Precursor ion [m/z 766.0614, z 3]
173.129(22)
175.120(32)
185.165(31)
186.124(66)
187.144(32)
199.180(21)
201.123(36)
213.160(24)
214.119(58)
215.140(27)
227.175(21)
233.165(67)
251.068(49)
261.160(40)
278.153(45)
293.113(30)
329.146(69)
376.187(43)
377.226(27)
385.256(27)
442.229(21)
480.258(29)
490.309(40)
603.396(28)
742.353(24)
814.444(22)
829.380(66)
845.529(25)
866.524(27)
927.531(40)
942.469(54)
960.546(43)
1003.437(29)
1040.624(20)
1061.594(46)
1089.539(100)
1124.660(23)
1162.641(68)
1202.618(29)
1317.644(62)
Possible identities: {"IFDVDNSETITTDELLLVMK": "99%"}
Precursor error: +3.0 ppm | Bonds covered: 10 of 19 | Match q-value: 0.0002 | Observed mass: 2295.162 Da | Order taken from the database: I1-F2, V4-I10, E14-L15, M19-K20
Fragment ions:
233.17: a(2)
261.16: b(2)
278.15: y(2)
329.15: int(VDN)
376.19: b(3)
377.23: y(3)
490.31: y(4)
603.40: y(5)
845.53: y(7)
960.55: y(8)
1003.44: b(9)-H2O
1061.59: y(9)
1162.64: y(10)

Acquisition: Sample source (organism): Pocillopora acuta. Conditions of this sample: material: whole larvae (pool of 10); time: planula larva. The protease here was trypsin. Instrument = Q Exactive HF; fragmentation = HCD.